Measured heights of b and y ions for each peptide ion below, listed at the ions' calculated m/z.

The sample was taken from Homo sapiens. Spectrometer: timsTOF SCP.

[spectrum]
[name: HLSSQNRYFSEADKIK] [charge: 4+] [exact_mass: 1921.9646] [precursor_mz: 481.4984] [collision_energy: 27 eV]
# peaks
251.15 | 6201 "b2"; 252.16 | 4379 "y4 2+"; 260.20 | 2597 "y2"; 338.18 | 2170 "b3"; 352.20 | 4301 "y6 2+"; 388.29 | 2248 "y3"; 395.72 | 3759 "y7 2+"; 412.21 | 6240 "b7 2+";
425.21 | 3642 "b4"; 493.74 | 9999 "b8 2+"; 503.32 | 7133 "y4"; 553.27 | 5932 "b5"; 567.28 | 7363 "b9 2+"; 574.36 | 7714 "y5"; 610.79 | 3838 "b10 2+"; 675.32 | 3913 "b11 2+";
685.86 | 5815 "y11 2+"; 703.40 | 5502 "y6"; 710.83 | 3449 "b12 2+"; 749.89 | 3991 "y12 2+"; 768.35 | 4187 "b13 2+"; 790.43 | 2946 "y7"; 793.40 | 9843 "y13 2+"; 823.42 | 2558 "b7";
832.39 | 5039 "b14 2+"; 836.92 | 3603 "y14 2+"

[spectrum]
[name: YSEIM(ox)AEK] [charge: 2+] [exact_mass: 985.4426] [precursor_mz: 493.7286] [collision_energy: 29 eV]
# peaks
251.10 | 3664 "b2"; 276.16 | 2807 "y2"; 347.19 | 9999 "y3"; 380.15 | 2910 "b3"; 493.23 | 5068 "b4"; 494.23 | 3938 "y4"; 607.31 | 6542 "y5"; 736.35 | 7465 "y6";
823.39 | 6161 "y7"

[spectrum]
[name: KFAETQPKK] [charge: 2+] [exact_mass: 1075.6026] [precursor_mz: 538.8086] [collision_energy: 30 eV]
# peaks
347.21 | 4792 "b3"; 372.26 | 9999 "y3"; 476.25 | 6279 "b4"; 601.37 | 2479 "y5"; 705.36 | 4462 "b6"; 730.41 | 2976 "y6"; 801.45 | 4711 "y7"; 948.51 | 4792 "y8"

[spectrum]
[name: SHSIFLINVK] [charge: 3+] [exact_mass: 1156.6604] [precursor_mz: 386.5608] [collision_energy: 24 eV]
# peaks
312.13 | 6718 "b3"; 473.31 | 9999 "y4"; 572.28 | 3200 "b5"; 586.39 | 6479 "y5"; 685.37 | 4880 "b6"

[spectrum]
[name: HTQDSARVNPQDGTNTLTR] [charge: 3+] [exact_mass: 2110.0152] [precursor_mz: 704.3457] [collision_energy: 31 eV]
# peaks
482.20 | 6830 "b4"; 505.24 | 9999 "b9 2+"; 705.39 | 833 "y6"; 762.41 | 6415 "y7"; 771.90 | 9584 "y14 2+"; 872.93 | 5917 "y16 2+"; 877.44 | 2917 "y8"; 936.96 | 2333 "y17 2+";
987.49 | 8998 "y18 2+"; 1005.50 | 7001 "y9"; 1102.55 | 4084 "y10"

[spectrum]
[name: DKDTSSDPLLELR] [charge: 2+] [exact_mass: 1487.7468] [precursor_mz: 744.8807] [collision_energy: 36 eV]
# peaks
244.13 | 7895 "b2"; 288.20 | 6054 "y2"; 359.16 | 8598 "b3"; 417.25 | 6840 "y3"; 460.20 | 6054 "b4"; 547.24 | 9999 "b5"; 643.41 | 6054 "y5"; 740.47 | 5878 "y6";
749.29 | 5966 "b7"; 855.49 | 7895 "y7"; 942.53 | 7719 "y8"; 959.43 | 4123 "b9"; 1130.61 | 5966 "y10"

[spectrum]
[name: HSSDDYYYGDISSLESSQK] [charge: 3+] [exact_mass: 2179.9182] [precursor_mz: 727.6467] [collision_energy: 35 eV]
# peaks
427.16 | 9613 "b4"; 449.24 | 9999 "y4"; 542.18 | 3174 "b5"; 578.28 | 7402 "y5"; 691.36 | 7597 "y6"; 705.25 | 8461 "b6"; 778.39 | 3364 "y7"; 865.43 | 7690 "y8";
868.31 | 6347 "b7"; 1093.54 | 2307 "y10"; 1150.56 | 7690 "y11"; 1313.62 | 9037 "y12"

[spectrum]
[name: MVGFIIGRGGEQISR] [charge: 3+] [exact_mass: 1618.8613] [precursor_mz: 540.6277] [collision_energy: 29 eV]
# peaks
288.14 | 2822 "b3"; 435.21 | 1688 "b4"; 480.25 | 3376 "y9 2+"; 536.80 | 3430 "y10 2+"; 593.34 | 6254 "y11 2+"; 632.34 | 2981 "y5"; 666.87 | 1372 "y12 2+"; 695.38 | 9999 "y13 2+";
744.92 | 3772 "y14 2+"; 746.38 | 2269 "y7"

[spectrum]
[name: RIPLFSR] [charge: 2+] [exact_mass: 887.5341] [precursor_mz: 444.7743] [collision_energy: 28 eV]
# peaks
270.19 | 6430 "b2"; 409.22 | 4065 "y3"; 480.33 | 9999 "b4"; 522.30 | 4121 "y4"; 619.36 | 7197 "y5"; 627.40 | 3901 "b5"; 714.43 | 3186 "b6"; 732.44 | 9447 "y6"

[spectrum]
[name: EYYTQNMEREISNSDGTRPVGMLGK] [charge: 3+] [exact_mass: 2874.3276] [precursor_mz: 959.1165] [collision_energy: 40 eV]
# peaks
293.11 | 6943 "b2"; 448.26 | 6738 "y4"; 508.29 | 7363 "y10 2+"; 557.22 | 6249 "b4"; 672.78 | 9164 "b10 2+"; 701.40 | 6039 "y7"; 766.40 | 7778 "y15 2+"; 873.38 | 9999 "b14 2+";
958.55 | 9999 "y9"; 959.40 | 5068 "b16 2+"; 1087.97 | 5488 "b18 2+"